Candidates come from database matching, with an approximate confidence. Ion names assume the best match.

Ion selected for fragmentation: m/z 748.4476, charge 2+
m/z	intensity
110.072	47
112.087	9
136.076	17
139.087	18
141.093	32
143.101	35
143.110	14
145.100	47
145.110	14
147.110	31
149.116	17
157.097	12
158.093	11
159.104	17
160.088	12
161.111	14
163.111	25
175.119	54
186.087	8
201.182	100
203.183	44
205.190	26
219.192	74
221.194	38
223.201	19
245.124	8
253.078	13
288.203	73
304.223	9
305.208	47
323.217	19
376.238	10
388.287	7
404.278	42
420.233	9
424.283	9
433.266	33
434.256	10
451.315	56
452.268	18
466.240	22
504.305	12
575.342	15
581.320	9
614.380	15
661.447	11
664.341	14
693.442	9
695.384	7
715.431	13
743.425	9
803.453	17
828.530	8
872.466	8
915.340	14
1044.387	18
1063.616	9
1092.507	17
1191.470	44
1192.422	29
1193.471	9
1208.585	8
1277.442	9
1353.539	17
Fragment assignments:
y1	451.315
intact tag	305.208
b1	433.266
y5-H2O²⁺	452.268
b5	803.453
b3	575.342
b2	504.305
y3	693.442
y7	1063.616
Peptide call: [iTRAQ8plex]-QAALDLEK[iTRAQ8plex] 45%
Neutral mass: 1494.881 Da

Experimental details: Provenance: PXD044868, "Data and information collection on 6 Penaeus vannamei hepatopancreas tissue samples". The sample is from Penaeus vannamei. Sample conditions: material: hepatopancreas; treatment: white spot syndrome virus infection; time: 12 h post infection. Proteolysis: trypsin. Which instrument? Q Exactive HF.